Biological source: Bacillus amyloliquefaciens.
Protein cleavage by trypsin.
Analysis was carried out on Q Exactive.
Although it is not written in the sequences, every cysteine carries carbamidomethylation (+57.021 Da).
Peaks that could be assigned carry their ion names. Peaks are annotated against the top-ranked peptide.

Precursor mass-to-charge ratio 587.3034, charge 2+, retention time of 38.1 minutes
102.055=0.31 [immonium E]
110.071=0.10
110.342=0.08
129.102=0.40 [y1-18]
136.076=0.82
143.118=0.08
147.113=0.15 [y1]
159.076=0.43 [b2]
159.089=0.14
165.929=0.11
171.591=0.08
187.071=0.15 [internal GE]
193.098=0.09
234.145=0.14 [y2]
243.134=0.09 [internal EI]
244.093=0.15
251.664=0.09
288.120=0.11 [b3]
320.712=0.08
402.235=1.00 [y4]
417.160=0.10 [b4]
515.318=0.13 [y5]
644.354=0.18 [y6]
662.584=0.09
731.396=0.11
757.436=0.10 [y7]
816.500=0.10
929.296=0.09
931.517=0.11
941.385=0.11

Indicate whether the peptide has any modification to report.
Nope.

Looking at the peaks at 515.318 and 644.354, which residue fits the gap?
Difference 129.036, in line with glutamate (E) (residue mass 129.043).

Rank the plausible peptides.
- TGEEIEIPASK: 0.99